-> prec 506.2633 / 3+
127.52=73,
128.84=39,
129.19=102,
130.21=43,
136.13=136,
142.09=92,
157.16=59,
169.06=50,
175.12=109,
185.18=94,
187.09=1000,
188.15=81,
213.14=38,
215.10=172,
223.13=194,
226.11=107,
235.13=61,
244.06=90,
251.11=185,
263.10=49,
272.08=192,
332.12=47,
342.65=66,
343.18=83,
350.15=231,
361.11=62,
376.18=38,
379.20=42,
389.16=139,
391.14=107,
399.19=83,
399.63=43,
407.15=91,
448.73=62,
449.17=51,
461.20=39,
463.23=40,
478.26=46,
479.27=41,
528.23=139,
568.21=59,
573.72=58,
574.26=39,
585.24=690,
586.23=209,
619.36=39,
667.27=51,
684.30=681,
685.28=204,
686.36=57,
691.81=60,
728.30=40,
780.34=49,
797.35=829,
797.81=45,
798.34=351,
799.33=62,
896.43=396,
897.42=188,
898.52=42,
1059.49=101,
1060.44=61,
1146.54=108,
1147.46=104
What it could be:
1. DVGVSYVIVGHSER	confident, 99%
Modified residues: none
Formula: C66H105N19O22
Monoisotopic mass: 1515.7682 Da
Backbone bonds with an ion: 11 of 13
Observed mass: 1515.768 Da
Identified fragments: 175.12 -> y1, 391.14 -> y3, 528.23 -> y4, 585.24 -> y5, 684.30 -> y6, 342.65 -> y6++, 797.35 -> y7, 399.19 -> y7++, 896.43 -> y8, 448.73 -> y8++, 1059.49 -> y9, 1146.54 -> y10, 573.72 -> y10++, 215.10 -> b2, 272.08 -> b3, 157.16 -> y1-H2O, 568.21 -> y5-NH3, 667.27 -> y6-NH3, 780.34 -> y7-NH3, 187.09 -> a2, 244.06 -> a3, 136.13 -> immonium Y, 586.23 -> y5 M+1, 685.28 -> y6 M+1, 897.42 -> y8 M+1, 1060.44 -> y9 M+1

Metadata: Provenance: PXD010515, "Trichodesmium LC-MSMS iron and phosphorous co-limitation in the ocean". The analysed material came from Trichodesmium erythraeum IMS101. Recorded for this sample: strain: IMS101. Peptides were generated by digestion with trypsin. Mass spectrometer: Orbitrap Fusion. Fragments were measured at unit resolution, so match them within 0.5 m/z.